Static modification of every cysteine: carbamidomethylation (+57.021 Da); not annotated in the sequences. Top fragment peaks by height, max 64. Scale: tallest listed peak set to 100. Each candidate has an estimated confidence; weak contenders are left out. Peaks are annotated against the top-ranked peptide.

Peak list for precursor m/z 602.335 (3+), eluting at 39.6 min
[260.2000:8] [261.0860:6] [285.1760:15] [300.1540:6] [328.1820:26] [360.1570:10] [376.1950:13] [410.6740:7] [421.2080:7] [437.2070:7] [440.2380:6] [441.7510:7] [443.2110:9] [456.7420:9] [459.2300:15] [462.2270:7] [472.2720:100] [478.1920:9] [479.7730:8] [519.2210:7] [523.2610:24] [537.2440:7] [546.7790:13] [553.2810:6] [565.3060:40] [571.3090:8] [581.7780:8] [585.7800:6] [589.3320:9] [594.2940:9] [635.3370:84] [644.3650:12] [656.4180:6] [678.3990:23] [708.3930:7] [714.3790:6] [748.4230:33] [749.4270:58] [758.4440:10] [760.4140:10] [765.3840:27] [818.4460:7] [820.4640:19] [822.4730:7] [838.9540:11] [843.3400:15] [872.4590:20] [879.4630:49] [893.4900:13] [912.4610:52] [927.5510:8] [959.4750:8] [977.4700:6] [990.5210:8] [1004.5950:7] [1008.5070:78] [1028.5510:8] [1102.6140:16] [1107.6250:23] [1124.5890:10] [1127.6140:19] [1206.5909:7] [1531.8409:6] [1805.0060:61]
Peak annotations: 565.3060 [y4] | 678.3990 [y5 +I] | 749.4270 [y6 +A] | 820.4640 [y7 +A] | 571.3090 [b6] | 872.4590 [b9 +VDS] | 1127.6140 [b12 +IAA]
First choice: TGGLNKVDSIAAIFDRK
Conf.: 0.90
Other candidates: n/a
Mods: none
Chemical formula: C79H133N23O25
Monoisotopic mass: 1803.9843 Da
Cleavages seen: 6 of 16
Precursor neutral mass: 1803.983 Da
Order taken from the database: T1-K6, V7-S9, F14-K17

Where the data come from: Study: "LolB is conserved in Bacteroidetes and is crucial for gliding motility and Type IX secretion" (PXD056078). Species: Flavobacterium johnsoniae. Protease for the digest: trypsin. Instrument for these spectra: timsTOF Pro.